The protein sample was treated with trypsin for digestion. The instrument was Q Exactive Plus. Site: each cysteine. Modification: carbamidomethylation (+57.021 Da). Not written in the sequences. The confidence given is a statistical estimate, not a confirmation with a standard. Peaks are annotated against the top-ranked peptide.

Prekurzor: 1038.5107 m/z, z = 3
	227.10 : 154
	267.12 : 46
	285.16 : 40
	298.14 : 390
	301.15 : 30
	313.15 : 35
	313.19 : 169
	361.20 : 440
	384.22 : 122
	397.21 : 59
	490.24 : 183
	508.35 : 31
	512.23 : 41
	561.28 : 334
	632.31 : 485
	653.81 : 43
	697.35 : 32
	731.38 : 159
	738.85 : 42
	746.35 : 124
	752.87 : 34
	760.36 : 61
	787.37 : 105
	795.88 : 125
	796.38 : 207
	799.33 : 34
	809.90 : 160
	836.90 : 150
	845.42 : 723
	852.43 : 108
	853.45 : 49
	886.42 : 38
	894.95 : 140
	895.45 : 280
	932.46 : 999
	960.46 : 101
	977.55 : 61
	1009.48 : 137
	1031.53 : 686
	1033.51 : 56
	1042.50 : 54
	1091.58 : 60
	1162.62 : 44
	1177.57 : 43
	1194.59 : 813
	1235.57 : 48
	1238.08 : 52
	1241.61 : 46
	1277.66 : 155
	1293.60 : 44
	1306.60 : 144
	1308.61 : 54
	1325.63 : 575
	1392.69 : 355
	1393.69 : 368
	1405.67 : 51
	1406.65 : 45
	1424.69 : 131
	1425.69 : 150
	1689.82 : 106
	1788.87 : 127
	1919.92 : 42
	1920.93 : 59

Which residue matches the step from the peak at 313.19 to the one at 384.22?
The spacing comes out at 71.03. That corresponds to alanine (A), residue mass 71.04.

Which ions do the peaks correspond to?
- y2 +WR, 361.20
- y3 +E, 490.24
- y4 +A, 561.28
- y5 +A, 632.31
- y6 +V, 731.38
- y7 +N, 845.42
- y8 +S, 932.46
- y9 +V, 1031.53
- y10 +Y, 1194.59
- y11 +M, 1325.63
- y12 +V, 1424.69
- b3 +VVN, 313.19
- b4 +A, 384.22
- b9, 977.55
- b10 +N, 1091.58
- b11 +A, 1162.62
- b12 +D, 1277.66
- b13 +D, 1392.69
- b15^2 +PE, 809.90
- b16 +A, 1689.82
- b17^2 +V, 894.95
- b18 +M, 1919.92
- b18^2, 960.46
- b23^2, 1241.61
- y10-NH3, 1177.57
- y11-NH3, 1308.61
- b16-NH3^2, 836.90
- internal-PE, 227.10
- internal-VNA, 285.16
- internal-PEA, 298.14
- internal-VSN, 301.15
- internal-PEAV, 397.21
- b17^2+i, 895.45
- b13+i, 1393.69
- y12+i, 1425.69
- b18+i, 1920.93

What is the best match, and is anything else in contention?
#1 VVNAPIFHVNADDPEAVMYVSNVAAEWR, probability 99%

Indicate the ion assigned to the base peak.
Identity of m/z 932.46: y8 - the last 8 residues (SNVAAEWR), charge 1+.

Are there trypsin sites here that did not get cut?
The peptide contains none.